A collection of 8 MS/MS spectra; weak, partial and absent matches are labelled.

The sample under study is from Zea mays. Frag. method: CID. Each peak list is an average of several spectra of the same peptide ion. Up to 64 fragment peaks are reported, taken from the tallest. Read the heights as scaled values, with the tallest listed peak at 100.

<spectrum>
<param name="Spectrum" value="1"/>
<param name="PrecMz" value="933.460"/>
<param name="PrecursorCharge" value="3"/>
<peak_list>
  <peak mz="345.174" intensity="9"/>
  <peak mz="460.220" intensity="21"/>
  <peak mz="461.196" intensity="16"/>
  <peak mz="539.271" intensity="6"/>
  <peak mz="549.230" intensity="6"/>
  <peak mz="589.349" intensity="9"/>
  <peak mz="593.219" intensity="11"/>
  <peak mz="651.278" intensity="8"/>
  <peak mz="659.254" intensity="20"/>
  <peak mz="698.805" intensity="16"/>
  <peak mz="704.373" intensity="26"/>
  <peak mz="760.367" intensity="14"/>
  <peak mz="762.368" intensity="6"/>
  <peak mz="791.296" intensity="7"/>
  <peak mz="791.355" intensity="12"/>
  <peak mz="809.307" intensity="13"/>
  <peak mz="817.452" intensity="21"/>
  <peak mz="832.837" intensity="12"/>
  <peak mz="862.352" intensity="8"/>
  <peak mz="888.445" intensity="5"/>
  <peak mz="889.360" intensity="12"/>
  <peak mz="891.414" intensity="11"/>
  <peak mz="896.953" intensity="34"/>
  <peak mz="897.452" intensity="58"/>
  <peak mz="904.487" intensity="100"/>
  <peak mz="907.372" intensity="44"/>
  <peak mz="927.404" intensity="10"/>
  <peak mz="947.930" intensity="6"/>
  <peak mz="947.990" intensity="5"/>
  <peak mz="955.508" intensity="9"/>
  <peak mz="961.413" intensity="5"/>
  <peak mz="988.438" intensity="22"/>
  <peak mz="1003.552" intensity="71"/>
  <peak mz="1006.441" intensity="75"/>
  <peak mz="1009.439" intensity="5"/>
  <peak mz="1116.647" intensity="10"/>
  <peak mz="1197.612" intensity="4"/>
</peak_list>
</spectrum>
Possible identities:
#1 MDATSSSQVVPEYASELVSLDLLESK, probability 0.90
Matched intensity: 72%
Ions assigned: {"345.174": "y3-H2O+", "461.196": "internal PEYA", "589.349": "y5+", "593.219": "b6+", "704.373": "y6+", "817.452": "y7+", "888.445": "y16-NH3++", "889.360": "b9-H2O+", "896.953": "y16++", "897.452": "y16++ 13C", "904.487": "y8+", "907.372": "b9+", "988.438": "b10-H2O+", "1003.552": "y9+", "1006.441": "b10+", "1116.647": "y10+"}

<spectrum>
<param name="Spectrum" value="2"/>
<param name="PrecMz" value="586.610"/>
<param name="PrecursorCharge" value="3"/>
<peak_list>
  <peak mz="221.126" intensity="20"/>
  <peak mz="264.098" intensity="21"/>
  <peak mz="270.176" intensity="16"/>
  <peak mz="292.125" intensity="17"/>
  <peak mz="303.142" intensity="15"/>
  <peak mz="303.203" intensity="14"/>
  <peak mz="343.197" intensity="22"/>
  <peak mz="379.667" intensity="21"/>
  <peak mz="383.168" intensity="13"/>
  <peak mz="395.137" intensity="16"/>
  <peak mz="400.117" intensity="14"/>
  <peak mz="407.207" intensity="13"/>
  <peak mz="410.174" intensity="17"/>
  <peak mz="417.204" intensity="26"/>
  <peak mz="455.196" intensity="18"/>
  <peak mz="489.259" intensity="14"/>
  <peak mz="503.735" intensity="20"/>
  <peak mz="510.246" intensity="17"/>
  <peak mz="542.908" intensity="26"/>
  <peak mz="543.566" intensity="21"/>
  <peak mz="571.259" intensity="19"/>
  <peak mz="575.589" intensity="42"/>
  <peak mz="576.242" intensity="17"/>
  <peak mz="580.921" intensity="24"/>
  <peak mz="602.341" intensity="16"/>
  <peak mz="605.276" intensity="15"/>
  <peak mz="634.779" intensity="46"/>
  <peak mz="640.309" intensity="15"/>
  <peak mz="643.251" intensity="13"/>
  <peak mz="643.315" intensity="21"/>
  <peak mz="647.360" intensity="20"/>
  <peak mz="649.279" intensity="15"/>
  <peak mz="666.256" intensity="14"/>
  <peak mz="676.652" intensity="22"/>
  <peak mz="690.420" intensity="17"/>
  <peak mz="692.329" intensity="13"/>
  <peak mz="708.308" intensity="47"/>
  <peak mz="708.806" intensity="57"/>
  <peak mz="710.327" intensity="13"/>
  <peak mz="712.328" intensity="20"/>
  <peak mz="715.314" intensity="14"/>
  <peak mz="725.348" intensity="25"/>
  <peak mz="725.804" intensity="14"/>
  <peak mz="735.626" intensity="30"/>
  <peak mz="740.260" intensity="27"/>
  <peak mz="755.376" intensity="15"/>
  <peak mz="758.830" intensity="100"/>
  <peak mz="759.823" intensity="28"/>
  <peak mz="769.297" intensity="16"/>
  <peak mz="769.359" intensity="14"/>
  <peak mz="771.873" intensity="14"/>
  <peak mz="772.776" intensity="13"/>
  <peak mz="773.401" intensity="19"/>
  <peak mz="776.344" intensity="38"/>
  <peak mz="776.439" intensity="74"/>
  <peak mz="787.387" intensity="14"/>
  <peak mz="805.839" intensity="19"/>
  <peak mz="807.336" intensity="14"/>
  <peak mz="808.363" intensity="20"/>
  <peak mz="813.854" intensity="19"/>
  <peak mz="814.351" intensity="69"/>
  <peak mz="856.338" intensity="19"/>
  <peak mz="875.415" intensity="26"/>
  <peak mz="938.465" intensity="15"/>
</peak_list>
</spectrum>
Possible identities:
#1 LQTFFDMVDKDADGR, probability 0.90
Matched intensity: 36%
Ions assigned: {"343.197": "b3+", "379.667": "y7-H2O++", "410.174": "internal FFD", "503.735": "y9++", "580.921": "precursor-NH3+++", "634.779": "y11++", "643.315": "y6-H2O+", "708.308": "y12++", "708.806": "y12++ 13C", "758.830": "y13++", "776.344": "y7+", "813.854": "y14-H2O++", "814.351": "y14-NH3++", "875.415": "y8+"}

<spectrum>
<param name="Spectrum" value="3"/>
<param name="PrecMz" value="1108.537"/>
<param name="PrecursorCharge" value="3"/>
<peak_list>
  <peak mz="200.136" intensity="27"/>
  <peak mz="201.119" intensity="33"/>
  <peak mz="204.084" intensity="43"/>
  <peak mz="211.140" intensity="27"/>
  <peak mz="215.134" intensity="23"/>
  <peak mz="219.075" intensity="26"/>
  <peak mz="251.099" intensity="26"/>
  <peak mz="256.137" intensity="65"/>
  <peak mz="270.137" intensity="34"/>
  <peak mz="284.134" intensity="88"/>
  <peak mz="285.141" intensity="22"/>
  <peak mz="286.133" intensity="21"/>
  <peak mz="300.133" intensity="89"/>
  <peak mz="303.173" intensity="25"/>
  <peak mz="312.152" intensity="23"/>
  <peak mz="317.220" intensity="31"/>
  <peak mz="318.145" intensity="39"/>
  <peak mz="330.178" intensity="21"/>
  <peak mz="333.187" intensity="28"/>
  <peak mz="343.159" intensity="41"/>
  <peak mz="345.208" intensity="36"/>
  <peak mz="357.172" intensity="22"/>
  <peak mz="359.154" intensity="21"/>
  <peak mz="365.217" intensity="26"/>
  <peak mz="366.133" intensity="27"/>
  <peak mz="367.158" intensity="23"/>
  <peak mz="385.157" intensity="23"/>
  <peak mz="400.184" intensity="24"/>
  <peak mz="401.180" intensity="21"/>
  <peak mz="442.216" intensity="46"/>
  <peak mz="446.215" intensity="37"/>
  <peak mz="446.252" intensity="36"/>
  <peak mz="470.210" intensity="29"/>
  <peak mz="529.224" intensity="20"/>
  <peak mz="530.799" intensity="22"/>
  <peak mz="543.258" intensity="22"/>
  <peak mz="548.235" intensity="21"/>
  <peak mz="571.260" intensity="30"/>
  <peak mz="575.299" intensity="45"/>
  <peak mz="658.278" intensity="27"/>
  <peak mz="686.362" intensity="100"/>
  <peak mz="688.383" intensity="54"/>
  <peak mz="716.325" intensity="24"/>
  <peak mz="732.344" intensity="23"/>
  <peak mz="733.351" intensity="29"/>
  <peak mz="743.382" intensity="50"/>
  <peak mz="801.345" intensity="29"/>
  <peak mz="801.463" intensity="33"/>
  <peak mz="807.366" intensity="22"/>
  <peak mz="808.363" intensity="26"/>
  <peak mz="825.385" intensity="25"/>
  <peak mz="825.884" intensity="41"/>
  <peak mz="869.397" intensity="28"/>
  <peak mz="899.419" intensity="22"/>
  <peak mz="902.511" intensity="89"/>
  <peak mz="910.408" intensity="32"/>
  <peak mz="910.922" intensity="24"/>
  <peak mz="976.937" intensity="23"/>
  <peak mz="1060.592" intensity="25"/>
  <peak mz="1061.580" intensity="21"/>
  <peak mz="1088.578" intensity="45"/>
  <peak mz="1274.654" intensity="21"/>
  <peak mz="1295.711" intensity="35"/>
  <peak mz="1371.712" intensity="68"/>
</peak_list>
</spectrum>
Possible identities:
#1 MSVLDNFGKPAMTAADSTN(deam)PWWTLLEEAVK, probability 0.80
#2 MSVLDN(deam)FGKPAMTAADSTNPWWTLLEEAVK, probability 0.10
Ions assigned, taking the likeliest candidate: {"219.075": "b2+", "300.133": "b3-H2O+", "317.220": "y3+", "318.145": "b3+", "333.187": "internal FGK", "343.159": "internal LDN", "359.154": "internal TAAD", "401.180": "internal PAMT", "446.252": "y4+", "470.210": "internal PWW", "543.258": "internal PAMTAA", "571.260": "internal PWWT", "575.299": "y5+", "686.362": "y11++", "688.383": "y6+", "732.344": "b14++", "801.463": "y7+", "807.366": "b7+", "825.385": "b16++", "825.884": "b16++ 13C", "902.511": "y8+", "910.408": "b18-H2O++", "910.922": "b18-NH3++", "976.937": "b19++", "1088.578": "y9+", "1274.654": "y10+", "1371.712": "y11+"}

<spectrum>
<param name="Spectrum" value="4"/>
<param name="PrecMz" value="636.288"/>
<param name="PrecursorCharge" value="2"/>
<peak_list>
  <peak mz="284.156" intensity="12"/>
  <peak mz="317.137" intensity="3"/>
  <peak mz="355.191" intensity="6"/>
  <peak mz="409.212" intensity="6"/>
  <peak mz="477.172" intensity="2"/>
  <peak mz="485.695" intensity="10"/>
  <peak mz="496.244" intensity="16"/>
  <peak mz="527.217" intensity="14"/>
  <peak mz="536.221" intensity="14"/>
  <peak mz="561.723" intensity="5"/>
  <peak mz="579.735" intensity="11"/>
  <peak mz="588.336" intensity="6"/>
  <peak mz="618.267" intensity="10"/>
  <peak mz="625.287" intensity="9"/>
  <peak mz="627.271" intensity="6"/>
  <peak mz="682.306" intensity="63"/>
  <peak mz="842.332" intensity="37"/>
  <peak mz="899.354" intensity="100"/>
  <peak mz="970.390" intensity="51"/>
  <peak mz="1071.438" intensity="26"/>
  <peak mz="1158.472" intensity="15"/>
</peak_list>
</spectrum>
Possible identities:
#1 LSTAGC(cam)GESYAR, probability 0.99
Matched intensity: 95%
Ions assigned: {"284.156": "b3-H2O+", "317.137": "internal STAG", "355.191": "b4-H2O+", "409.212": "y3+", "485.695": "y9++", "496.244": "y4+", "527.217": "y10-H2O++", "536.221": "y10++", "579.735": "y11++", "625.287": "y5+", "627.271": "precursor-H2O++", "682.306": "y6+", "842.332": "y7+", "899.354": "y8+", "970.390": "y9+", "1071.438": "y10+", "1158.472": "y11+"}

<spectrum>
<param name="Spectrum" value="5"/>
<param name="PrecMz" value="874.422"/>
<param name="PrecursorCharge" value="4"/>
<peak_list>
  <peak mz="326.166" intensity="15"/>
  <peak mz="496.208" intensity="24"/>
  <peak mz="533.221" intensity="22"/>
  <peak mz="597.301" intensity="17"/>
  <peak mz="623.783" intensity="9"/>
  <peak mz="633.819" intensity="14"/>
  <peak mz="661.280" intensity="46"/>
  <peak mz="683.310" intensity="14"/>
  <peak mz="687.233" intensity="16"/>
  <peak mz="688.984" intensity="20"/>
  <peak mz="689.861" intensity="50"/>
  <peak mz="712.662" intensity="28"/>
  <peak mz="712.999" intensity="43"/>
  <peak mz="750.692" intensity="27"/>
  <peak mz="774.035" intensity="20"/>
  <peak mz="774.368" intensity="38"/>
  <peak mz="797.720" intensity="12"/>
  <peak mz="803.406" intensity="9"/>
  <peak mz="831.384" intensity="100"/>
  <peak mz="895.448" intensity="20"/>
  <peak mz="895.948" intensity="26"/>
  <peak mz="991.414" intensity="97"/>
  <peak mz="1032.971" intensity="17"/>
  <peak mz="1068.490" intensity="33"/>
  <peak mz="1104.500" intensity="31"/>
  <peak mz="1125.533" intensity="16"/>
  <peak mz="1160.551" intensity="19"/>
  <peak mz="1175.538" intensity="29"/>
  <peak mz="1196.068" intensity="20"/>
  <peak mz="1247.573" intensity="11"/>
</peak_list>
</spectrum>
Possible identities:
#1 PLDPPERPVTYLPENAC(cam)DALAAIC(cam)GIQDGEGR, probability 0.90
Matched intensity: 73%
Ions assigned: {"326.166": "b3+", "496.208": "y9++", "533.221": "y5+", "623.783": "y12++", "661.280": "y6+", "687.233": "internal PENAC(cam)D", "689.861": "b12++", "774.368": "y7+", "831.384": "y8+", "895.448": "b16++", "895.948": "b16++ 13C", "991.414": "y9+", "1032.971": "b18++", "1068.490": "b19++", "1104.500": "y10+", "1160.551": "b21++", "1175.538": "y11+", "1196.068": "b22++"}

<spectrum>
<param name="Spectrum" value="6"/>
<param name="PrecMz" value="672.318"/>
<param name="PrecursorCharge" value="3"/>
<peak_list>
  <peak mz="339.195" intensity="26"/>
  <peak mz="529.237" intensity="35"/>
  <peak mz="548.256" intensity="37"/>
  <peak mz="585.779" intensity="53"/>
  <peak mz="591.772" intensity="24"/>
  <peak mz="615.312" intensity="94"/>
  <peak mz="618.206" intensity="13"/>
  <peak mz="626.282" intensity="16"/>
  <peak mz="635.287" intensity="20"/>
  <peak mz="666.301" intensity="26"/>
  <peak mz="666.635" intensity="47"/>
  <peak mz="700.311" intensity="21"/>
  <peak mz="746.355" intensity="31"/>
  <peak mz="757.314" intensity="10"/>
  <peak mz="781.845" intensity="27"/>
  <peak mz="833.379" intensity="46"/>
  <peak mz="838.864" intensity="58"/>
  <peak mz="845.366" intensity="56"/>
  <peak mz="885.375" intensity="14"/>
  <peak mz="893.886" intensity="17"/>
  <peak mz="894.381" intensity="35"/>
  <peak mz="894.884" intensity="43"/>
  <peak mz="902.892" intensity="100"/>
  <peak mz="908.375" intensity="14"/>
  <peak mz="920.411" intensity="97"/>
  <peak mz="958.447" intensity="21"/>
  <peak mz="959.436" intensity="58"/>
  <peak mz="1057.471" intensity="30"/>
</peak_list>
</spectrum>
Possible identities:
#1 PLQNYNDIHSSMPQSQR, probability 0.99
Matched intensity: 95%
Ions assigned: {"339.195": "b3+", "529.237": "y9++", "548.256": "b9++", "585.779": "y10++", "591.772": "b10++", "615.312": "y5+", "626.282": "b11-H2O++", "635.287": "b11++", "666.301": "precursor-H2O+++", "666.635": "precursor-NH3+++", "700.311": "y12++", "746.355": "y6+", "781.845": "y13++", "833.379": "y7+", "838.864": "y14++", "845.366": "b7+", "893.886": "y15-H2O++", "894.381": "y15-NH3++", "894.884": "y15-NH3++ 13C", "902.892": "y15++", "920.411": "y8+", "958.447": "b8+", "959.436": "y16++", "1057.471": "y9+"}

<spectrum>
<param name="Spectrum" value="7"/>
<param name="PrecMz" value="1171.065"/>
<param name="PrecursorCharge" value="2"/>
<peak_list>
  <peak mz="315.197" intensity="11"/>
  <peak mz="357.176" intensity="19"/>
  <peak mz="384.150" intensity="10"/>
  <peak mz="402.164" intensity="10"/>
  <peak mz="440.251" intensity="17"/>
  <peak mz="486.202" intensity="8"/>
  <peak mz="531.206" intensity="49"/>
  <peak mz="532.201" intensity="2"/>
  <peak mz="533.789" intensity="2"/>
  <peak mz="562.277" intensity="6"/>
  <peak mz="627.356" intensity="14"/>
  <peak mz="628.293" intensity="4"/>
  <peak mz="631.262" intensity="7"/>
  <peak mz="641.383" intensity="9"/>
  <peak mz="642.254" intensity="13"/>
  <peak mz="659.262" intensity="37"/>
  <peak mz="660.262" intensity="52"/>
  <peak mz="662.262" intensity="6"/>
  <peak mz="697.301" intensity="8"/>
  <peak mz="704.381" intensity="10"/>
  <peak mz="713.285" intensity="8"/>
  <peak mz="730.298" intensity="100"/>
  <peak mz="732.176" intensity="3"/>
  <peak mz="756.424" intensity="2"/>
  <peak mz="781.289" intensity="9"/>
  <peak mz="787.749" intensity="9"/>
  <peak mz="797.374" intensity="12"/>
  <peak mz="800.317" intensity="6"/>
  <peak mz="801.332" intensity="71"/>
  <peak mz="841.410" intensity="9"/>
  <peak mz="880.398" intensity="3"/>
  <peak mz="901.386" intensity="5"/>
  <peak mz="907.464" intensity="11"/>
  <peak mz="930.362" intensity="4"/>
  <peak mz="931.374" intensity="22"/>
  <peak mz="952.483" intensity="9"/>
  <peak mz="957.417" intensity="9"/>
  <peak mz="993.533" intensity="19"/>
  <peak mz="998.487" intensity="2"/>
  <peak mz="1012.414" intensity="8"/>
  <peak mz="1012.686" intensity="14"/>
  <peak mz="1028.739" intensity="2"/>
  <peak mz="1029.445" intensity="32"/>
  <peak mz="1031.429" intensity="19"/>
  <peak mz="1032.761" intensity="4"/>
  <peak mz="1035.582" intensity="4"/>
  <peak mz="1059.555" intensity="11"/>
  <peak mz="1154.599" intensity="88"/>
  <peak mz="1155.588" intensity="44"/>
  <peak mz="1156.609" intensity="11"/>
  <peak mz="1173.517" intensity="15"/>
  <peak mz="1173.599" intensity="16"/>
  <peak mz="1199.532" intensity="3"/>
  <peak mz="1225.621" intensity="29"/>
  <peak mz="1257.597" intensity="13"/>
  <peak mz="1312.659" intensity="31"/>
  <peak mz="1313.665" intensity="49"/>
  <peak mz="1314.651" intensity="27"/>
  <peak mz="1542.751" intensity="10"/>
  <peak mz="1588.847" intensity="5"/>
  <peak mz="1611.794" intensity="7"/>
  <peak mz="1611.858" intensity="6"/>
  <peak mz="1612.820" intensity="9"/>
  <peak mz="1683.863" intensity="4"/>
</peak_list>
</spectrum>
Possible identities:
#1 (ac)-MEVEQAAEVSAPETADLNVPAK, probability 0.99
Matched intensity: 63%
Ions assigned: {"315.197": "y3+", "357.176": "internal VEQ", "384.150": "b3-H2O+", "402.164": "b3+", "531.206": "b4+", "532.201": "b4+ 13C", "631.262": "a5+", "641.383": "y6+", "659.262": "b5+", "713.285": "b6-NH3+", "730.298": "b6+", "756.424": "y7+", "801.332": "b7+", "930.362": "b8+", "1012.414": "b9-NH3+", "1029.445": "b9+", "1154.599": "y11+", "1155.588": "y11+ 13C", "1156.609": "y11+ 13C2", "1225.621": "y12+", "1312.659": "y13+", "1313.665": "y13+ 13C", "1314.651": "y13+ 13C2", "1611.794": "y16+", "1612.820": "y16+ 13C"}

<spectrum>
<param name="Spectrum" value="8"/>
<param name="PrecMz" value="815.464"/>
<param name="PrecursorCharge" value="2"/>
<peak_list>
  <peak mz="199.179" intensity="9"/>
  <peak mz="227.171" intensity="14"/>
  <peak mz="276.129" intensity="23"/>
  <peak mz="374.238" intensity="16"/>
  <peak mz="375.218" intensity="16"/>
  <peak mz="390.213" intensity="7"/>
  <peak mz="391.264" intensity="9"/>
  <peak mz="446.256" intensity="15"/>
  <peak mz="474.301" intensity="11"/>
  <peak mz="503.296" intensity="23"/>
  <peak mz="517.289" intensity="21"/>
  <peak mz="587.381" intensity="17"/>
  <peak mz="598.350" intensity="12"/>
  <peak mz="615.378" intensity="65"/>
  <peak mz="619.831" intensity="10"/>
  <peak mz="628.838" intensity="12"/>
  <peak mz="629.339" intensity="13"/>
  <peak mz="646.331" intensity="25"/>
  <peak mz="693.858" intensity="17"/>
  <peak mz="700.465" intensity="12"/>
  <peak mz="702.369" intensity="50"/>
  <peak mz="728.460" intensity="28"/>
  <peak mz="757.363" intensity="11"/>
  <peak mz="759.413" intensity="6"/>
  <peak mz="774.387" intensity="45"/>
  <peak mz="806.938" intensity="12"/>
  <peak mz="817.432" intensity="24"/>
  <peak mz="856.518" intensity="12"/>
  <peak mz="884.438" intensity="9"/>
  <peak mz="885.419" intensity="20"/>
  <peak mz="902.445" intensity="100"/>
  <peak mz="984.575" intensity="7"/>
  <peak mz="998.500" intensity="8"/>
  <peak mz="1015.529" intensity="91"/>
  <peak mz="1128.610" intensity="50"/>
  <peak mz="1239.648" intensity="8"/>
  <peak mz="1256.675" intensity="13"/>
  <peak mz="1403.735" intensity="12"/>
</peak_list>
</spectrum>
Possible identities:
#1 LIFQLIQQEAADLK, probability 0.99
Matched intensity: 91%
Ions assigned: {"199.179": "a2+", "227.171": "b2+", "276.129": "internal FQ", "374.238": "b3+", "375.218": "y3+", "446.256": "y4+", "517.289": "y5+", "587.381": "a5+", "598.350": "b5-NH3+", "615.378": "b5+", "619.831": "y11-H2O++", "628.838": "y11++", "629.339": "y11++ 13C", "646.331": "y6+", "693.858": "y12-NH3++", "700.465": "a6+", "702.369": "y12++", "728.460": "b6+", "757.363": "y7-NH3+", "774.387": "y7+", "806.938": "precursor-NH3++", "856.518": "b7+", "884.438": "y8-H2O+", "885.419": "y8-NH3+", "902.445": "y8+", "984.575": "b8+", "998.500": "y9-NH3+", "1015.529": "y9+", "1128.610": "y10+", "1239.648": "y11-NH3+", "1256.675": "y11+", "1403.735": "y12+"}